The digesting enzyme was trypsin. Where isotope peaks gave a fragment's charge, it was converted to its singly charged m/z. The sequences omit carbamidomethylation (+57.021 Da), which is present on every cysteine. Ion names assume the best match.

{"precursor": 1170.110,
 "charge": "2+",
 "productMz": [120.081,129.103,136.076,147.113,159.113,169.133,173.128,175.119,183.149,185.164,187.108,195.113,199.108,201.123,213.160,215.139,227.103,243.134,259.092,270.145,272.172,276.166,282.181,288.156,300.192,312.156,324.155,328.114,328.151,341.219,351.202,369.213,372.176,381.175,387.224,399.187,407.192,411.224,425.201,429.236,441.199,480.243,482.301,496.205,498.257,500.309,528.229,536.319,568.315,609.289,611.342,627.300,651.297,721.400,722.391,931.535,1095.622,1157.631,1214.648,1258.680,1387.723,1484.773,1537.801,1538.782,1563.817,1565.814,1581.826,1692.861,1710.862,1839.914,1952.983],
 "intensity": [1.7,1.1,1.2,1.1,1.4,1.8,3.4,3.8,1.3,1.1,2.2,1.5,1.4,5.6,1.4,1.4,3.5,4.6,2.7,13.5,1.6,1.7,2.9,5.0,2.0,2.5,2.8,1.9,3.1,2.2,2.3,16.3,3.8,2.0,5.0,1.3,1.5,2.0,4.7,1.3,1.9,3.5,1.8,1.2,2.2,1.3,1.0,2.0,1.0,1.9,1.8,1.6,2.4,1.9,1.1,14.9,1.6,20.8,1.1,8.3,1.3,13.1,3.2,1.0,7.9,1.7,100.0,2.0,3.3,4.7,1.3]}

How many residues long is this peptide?
21 residues long.

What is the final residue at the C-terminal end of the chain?
R, that is, arginine.

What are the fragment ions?
120.081: immonium F | 159.113: int(SV-CO) | 173.128: a2 | 175.119: y1 | 185.164: int(VI-CO) | 187.108: int(SV) | 195.113: int(PP) | 199.108: int(TP) | 201.123: b2 | 213.160: int(VI) | 215.139: int(IT) | 227.103: int(EP) | 243.134: int(IE) | 259.092: int(EE) | 270.145: b3-H2O | 276.166: y2 | 282.181: int(LSV-H2O) | 288.156: b3 | 300.192: int(LSV) | 324.155: int(EPP) | 328.151: int(PET) | 369.213: b4-H2O | 372.176: int(IEE) | 387.224: b4 | 425.201: int(PPET) | 429.236: int(SVIE) | 482.301: b5-H2O | 500.309: b5 | 536.319: y4 | 611.342: b6-H2O | 651.297: int(PPETPE) | 721.400: y6 | 931.535: y8 | 1157.631: y10 | 1258.680: y11 | 1387.723: y12 | 1484.773: y13 | 1563.817: y14-H2O | 1581.826: y14 | 1692.861: y15-H2O | 1710.862: y15 | 1839.914: y16 | 1952.983: y17

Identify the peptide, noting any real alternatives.
SLSVIEEPPETPEPLGQFITR (0.99)

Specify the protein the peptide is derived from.
SFRICE_004051 (SFRICE_004051, A0A2H1VHL2, Spodoptera frugiperda), residues 108 to 128 (other genes whose proteins hold it: 1).

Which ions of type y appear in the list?
y1, y2, y4, y6, y8, y10, y11, y12, y13, y14, y15, y16 and y17.

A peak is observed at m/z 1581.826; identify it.
m/z 1581.826 is identified as y14, representing the last 14 residues (PPETPEPLGQFITR), charge 1+.